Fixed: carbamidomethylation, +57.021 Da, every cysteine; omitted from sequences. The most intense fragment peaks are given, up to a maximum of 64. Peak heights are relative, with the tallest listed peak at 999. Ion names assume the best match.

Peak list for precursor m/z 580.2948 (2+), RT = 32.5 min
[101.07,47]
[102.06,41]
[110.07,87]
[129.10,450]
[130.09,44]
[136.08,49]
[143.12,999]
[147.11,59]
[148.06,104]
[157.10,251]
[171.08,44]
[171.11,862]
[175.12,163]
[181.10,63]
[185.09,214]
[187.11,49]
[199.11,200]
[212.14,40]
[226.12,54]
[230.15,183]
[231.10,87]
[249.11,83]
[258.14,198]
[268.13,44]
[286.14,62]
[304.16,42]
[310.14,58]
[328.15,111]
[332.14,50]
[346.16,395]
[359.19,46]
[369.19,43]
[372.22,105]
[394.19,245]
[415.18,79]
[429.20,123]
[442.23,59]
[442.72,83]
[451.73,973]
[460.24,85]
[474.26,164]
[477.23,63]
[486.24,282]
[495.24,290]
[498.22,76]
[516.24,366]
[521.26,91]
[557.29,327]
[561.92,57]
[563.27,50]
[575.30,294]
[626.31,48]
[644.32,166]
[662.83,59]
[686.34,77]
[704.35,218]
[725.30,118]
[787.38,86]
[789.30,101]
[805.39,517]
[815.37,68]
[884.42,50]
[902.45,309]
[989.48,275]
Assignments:
mz,ion
102.06,imm(E)
143.12,a2
148.06,y1
157.10,int SP-CO
171.11,b2
181.10,int PT-H2O
185.09,int SP
187.11,int VS
199.11,int PT
230.15,a3
231.10,y2-H2O
249.11,y2
258.14,b3
268.13,int SPT-H2O
286.14,int SPT
328.15,y3-H2O
332.14,int TET
346.16,y3
359.19,int ETK
394.19,y7-H2O^2+
415.18,int SPTE
429.20,int PTET
442.72,y8-H2O^2+
451.73,y8^2+
460.24,int TETK
474.26,y4
486.24,y9-H2O^2+
495.24,y9^2+
557.29,y5-H2O
575.30,y5
686.34,b7
704.35,y6
787.38,y7-H2O
805.39,y7
902.45,y8
989.48,y9
Proposed sequence: AVSPTETKPTE
Confidence: 99%
Alternatives: none in contention
Modifications: none; Error: -1.5 ppm; Matched intensity: 76%; Cleavages seen: 9 of 10; Organism: Mus musculus; Measured neutral mass: 1158.575 Da; Residues whose order the peaks leave open: A1-V2

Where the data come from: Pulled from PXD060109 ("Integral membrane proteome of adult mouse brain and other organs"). Biological source: Mus musculus. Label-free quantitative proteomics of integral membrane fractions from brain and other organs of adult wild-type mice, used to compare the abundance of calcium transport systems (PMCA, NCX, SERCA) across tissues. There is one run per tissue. The sample: genotype: wild type; material: skeletal muscle; extract: integral membrane fraction (carbonate-extracted); time: adult. Enzyme: trypsin.